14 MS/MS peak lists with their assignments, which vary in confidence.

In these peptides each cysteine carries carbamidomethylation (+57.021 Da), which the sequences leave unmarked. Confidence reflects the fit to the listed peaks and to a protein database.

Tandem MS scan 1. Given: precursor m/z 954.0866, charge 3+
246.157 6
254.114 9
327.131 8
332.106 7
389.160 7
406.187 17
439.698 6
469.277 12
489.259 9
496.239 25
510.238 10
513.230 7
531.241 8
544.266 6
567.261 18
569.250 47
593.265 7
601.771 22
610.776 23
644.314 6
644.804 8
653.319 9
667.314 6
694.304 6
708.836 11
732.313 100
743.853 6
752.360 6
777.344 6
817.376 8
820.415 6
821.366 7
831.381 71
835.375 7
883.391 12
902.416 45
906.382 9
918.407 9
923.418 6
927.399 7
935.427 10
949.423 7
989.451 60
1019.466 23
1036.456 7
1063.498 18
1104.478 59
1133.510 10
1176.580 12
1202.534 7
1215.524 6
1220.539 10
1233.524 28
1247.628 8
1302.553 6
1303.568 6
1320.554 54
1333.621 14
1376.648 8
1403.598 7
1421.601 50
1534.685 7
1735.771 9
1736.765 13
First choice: unassigned
Precursor neutral mass: 2859.238 Da

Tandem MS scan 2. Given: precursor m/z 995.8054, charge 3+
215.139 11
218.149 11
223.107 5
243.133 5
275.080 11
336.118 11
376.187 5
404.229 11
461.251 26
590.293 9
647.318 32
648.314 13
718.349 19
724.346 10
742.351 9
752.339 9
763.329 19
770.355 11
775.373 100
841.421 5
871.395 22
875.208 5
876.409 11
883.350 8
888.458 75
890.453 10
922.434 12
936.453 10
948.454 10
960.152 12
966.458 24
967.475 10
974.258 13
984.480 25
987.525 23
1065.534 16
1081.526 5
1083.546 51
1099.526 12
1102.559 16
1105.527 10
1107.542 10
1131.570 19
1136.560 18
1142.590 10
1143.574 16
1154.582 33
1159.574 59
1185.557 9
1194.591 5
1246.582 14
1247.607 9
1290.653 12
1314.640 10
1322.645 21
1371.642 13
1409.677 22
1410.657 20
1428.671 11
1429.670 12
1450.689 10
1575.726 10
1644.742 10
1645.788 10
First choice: no reliable match
Precursor neutral mass: 2984.394 Da

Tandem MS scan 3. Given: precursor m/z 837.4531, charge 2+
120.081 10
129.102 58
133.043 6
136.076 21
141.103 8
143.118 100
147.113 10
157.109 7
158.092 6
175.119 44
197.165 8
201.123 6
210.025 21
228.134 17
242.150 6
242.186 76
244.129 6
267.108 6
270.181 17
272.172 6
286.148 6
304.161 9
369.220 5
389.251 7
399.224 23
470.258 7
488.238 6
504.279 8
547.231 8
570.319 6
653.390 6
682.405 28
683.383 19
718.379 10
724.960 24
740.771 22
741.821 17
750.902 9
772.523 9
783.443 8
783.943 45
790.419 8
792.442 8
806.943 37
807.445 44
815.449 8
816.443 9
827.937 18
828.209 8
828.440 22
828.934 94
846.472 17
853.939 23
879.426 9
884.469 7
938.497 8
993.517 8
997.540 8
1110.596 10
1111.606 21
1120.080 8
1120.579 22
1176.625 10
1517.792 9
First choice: no confident match
Precursor neutral mass: 1672.892 Da

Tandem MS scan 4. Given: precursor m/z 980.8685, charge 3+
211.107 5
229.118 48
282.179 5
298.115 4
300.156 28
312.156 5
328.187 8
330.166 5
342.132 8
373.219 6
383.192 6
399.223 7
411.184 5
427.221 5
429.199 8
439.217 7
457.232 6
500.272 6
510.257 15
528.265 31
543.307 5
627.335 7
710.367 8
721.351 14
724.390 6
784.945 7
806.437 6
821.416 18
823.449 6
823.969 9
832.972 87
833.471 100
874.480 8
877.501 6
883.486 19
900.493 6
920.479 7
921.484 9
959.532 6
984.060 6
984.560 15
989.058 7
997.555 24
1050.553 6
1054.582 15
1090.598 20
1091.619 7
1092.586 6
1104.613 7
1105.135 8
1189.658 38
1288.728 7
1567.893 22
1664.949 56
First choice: no confident match
Precursor neutral mass: 2939.584 Da

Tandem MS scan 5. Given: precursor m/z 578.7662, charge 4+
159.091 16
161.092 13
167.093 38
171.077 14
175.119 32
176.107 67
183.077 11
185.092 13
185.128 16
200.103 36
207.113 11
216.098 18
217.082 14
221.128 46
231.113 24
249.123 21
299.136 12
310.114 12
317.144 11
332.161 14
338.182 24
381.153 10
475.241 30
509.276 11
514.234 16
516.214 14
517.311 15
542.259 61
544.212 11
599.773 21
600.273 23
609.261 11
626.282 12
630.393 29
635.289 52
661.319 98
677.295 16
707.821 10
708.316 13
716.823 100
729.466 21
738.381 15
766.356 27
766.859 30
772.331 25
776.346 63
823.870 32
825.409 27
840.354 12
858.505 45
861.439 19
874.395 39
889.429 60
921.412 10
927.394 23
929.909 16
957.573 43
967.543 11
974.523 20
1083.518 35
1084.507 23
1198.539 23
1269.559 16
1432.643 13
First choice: unknown
Precursor neutral mass: 2311.036 Da

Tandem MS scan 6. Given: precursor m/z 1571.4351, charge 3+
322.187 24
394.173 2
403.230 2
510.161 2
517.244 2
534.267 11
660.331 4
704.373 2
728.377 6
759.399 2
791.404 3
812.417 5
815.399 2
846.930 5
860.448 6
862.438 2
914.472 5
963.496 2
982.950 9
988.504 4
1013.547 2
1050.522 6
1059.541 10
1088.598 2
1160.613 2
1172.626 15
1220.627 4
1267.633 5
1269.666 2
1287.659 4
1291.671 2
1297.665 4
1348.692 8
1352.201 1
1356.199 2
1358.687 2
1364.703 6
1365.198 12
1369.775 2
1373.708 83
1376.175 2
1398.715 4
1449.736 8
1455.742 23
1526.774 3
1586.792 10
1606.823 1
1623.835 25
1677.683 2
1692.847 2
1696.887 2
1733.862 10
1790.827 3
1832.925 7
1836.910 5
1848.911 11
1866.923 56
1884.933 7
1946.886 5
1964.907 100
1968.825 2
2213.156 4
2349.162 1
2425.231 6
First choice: no confident match
Precursor neutral mass: 4711.283 Da

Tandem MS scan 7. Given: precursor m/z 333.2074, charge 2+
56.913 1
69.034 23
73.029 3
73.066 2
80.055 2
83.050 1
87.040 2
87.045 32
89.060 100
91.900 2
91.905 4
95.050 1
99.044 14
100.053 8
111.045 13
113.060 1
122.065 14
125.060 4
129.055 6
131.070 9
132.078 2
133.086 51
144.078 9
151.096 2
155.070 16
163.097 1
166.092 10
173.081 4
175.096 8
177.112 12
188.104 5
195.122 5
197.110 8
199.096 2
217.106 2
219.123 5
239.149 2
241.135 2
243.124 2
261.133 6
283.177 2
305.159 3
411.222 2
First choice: no reliable match
Precursor neutral mass: 664.400 Da

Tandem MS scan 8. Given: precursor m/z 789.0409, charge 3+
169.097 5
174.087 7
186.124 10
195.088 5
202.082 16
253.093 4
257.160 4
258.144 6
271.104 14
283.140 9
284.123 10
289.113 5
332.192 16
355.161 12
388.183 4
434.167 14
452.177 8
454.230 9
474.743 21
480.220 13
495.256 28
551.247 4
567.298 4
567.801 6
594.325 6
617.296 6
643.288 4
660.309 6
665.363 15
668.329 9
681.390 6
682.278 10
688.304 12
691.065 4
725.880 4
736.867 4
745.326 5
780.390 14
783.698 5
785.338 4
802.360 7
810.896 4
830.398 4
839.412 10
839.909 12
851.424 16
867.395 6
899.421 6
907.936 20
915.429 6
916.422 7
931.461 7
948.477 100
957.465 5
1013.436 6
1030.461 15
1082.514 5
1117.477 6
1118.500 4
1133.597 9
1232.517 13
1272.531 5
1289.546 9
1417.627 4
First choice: unassigned
Precursor neutral mass: 2364.101 Da

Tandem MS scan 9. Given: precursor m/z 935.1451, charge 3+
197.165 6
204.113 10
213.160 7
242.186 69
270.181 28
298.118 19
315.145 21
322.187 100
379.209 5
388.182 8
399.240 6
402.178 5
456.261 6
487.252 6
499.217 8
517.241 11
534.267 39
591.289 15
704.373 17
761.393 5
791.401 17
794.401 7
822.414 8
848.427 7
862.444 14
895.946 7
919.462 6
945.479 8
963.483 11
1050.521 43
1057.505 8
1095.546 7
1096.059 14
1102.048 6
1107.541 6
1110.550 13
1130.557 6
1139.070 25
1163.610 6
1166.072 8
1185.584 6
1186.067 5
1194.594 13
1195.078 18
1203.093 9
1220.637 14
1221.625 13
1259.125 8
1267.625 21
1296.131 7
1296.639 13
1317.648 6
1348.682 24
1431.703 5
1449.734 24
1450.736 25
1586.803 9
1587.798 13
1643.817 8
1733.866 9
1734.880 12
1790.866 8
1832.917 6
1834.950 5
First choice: no peptide assigned
Precursor neutral mass: 2802.413 Da

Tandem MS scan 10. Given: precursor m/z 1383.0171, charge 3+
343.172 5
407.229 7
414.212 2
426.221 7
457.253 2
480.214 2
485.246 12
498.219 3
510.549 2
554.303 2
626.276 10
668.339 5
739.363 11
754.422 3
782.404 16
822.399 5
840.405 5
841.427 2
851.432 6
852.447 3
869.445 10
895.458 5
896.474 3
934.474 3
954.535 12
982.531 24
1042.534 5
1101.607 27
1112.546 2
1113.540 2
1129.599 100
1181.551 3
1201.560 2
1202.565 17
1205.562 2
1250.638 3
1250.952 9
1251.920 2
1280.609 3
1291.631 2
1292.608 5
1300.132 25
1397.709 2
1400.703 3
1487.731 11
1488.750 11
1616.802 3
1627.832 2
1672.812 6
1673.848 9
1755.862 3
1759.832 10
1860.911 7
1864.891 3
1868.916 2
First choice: no confident match
Precursor neutral mass: 4146.029 Da

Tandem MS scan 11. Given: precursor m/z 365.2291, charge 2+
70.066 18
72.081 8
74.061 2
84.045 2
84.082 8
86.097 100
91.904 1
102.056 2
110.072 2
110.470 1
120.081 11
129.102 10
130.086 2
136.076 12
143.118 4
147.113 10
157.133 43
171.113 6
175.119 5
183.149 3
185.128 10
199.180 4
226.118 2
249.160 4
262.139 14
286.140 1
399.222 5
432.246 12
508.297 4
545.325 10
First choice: ALLGLDK (0.70)
Precursor neutral mass: 728.444 Da
What each peak is: 147.113 -> y1 | 262.139 -> y2 | 432.246 -> y4 | 545.325 -> y5 | 185.128 -> b2 | 129.102 -> y1-H2O | 130.086 -> y1-NH3 | 157.133 -> a2 | 143.118 -> internal LG-CO | 171.113 -> internal LG | 286.140 -> internal GLD | 399.222 -> internal LGLD | 84.082 -> imm(K-NH3) | 86.097 -> imm(L/I)

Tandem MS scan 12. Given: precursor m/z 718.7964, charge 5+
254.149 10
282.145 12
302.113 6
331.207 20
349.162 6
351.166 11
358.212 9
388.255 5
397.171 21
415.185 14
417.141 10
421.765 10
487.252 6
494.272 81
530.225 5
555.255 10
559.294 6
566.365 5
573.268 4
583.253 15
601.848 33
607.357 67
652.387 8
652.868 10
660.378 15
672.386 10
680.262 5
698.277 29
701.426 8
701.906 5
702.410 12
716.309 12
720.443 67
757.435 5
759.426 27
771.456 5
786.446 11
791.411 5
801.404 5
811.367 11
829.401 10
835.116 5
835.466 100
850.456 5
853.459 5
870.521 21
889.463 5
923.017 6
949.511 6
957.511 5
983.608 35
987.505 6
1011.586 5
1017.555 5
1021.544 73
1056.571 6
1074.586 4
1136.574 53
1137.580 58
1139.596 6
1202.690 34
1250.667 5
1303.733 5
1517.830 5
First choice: none found
Precursor neutral mass: 3588.946 Da

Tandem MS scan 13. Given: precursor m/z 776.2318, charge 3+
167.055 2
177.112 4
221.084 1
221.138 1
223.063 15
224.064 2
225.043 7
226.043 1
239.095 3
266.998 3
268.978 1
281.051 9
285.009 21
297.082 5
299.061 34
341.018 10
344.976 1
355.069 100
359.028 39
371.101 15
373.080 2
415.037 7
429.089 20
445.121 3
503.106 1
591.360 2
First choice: no confident match
Precursor neutral mass: 2325.674 Da

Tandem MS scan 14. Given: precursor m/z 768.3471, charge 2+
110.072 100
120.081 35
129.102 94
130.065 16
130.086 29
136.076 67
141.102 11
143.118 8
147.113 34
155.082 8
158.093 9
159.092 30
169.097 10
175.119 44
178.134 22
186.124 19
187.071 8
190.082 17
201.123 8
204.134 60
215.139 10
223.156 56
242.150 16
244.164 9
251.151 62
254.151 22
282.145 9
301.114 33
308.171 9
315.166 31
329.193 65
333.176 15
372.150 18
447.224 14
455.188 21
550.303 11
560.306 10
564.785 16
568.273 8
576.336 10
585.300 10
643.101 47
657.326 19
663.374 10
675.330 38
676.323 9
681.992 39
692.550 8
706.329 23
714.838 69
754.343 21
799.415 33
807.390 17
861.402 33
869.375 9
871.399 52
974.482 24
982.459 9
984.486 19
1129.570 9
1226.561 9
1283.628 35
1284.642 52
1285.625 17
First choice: no reliable match
Precursor neutral mass: 1534.680 Da

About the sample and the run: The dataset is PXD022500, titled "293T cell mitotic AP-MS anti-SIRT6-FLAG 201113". The sample material stems from Homo sapiens. The sample: strain: HEK293T; material: cells; treatment: paclitaxel (mitotic arrest); time: mitosis; medium: DMEM with 10% fetal bovine serum; extract: anti-FLAG immunoprecipitation, in-gel digest. The protease used was trypsin. Instrument: Q Exactive HF (fragmentation by HCD).